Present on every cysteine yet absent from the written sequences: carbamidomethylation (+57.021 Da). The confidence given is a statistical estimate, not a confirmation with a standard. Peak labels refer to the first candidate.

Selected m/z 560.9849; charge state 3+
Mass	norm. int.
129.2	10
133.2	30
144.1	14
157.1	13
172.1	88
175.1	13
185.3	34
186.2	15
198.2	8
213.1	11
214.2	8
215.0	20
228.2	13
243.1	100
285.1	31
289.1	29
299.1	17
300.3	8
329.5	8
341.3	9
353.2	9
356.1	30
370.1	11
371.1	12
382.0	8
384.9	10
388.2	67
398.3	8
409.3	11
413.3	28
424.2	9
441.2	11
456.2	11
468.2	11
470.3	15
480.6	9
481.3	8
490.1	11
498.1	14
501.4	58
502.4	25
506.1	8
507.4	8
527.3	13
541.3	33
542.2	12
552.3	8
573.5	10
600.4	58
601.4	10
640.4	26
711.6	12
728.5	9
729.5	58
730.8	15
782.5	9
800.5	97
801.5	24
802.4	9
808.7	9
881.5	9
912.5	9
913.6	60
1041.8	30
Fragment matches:
m/z 175.1: y1
m/z 289.1: y2
m/z 388.2: y3
m/z 501.4: y4
m/z 600.4: y5
m/z 729.5: y6
m/z 800.5: y7
m/z 913.6: y8
m/z 1041.8: y9
m/z 172.1: b2
m/z 243.1: b3
m/z 470.3: b5
m/z 640.4: b7
m/z 384.9: b8^2
m/z 881.5: b9
m/z 441.2: b9^2
m/z 157.1: y1-18
m/z 144.1: a2
m/z 541.3: b6 or b11^2
m/z 502.4: y4 isotope
m/z 601.4: y5 isotope
m/z 801.5: y7 isotope
Peptide: [Carbamyl]-GAALNAVQIAEVLVNR
ID confidence: 0.85
Mods: carbamylation on the N-terminus | Elemental formula: C72H125N23O23 | Monoisotopic mass: 1679.9319 Da | Precursor mass error: +0.6 ppm | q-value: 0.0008 | Residues the ladder does not order: G1-A2, L4-N5, A6-V7

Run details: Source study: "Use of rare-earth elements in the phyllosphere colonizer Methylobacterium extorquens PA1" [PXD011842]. The origin of the sample is Methylorubrum extorquens PA1. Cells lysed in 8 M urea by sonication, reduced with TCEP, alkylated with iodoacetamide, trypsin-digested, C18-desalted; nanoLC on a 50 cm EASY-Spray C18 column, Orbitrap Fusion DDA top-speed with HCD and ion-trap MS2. Sample conditions: strain: PA1; material: bacterial cells. The enzyme used for digestion was trypsin. Run on Orbitrap Fusion, fragmented with HCD. Fragment masses are of low resolution, good to about 0.5 m/z.